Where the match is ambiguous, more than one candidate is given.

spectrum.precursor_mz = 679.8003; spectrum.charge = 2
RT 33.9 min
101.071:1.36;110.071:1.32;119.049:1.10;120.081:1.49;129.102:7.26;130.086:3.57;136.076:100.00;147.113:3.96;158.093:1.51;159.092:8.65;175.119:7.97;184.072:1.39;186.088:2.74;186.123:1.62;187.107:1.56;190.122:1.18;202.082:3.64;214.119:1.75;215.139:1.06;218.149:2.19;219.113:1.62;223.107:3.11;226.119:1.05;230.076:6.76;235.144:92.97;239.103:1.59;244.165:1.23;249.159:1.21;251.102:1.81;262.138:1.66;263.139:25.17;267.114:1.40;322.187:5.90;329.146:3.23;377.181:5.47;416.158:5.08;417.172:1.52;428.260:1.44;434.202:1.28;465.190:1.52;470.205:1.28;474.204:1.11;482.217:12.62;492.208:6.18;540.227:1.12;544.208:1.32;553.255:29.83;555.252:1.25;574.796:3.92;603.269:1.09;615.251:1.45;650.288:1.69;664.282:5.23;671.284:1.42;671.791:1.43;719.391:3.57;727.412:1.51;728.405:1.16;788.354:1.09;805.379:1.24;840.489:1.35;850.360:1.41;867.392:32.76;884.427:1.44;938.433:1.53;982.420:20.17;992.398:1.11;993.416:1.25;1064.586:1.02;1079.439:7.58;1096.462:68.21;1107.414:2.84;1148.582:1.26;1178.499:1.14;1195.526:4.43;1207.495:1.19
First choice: YVNDWQAC[Carbamidomethyl]FR
Estimated probability: 99%
Mass error: -1.0 ppm | Matched intensity: 85% | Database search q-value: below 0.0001 | Protein: EF-hand domain-containing protein (NEZAVI_LOCUS8788, A0A9P0MNU4) | Protein positions: 76-85 | Organism: Nezara viridula
Fragment ions:
imm Q 101.071
imm F 120.081
imm Y 136.076
y1-NH3 158.093
imm W 159.092
y1 175.119
VN-CO internal 186.123
ND-CO internal 202.082
VN internal 214.119
ND internal 230.076
a2 235.144
b2 263.139
y2 322.187
VND internal 329.146
b3 377.181
NDW internal 416.158
y6^2 434.202
y3-NH3 465.190
y3 482.217
b4 492.208
y8-NH3^2 540.227
y4 553.255
y5-NH3 664.282
p-NH3^2 671.284
p-NH3^2+i 671.791
y6-NH3 850.360
y6 867.392
y7 982.420
y8-NH3 1079.439
y8 1096.462
y9-NH3 1178.499
y9 1195.526

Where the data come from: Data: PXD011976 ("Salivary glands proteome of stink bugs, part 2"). Sampled organism(s): Nezara viridula. Sample details: material: salivary glands; sex and stage: mature female; extract: soluble protein extract, trypsin digest. Peptides were generated by digestion with trypsin. What were the spectra measured on? Q Exactive Plus.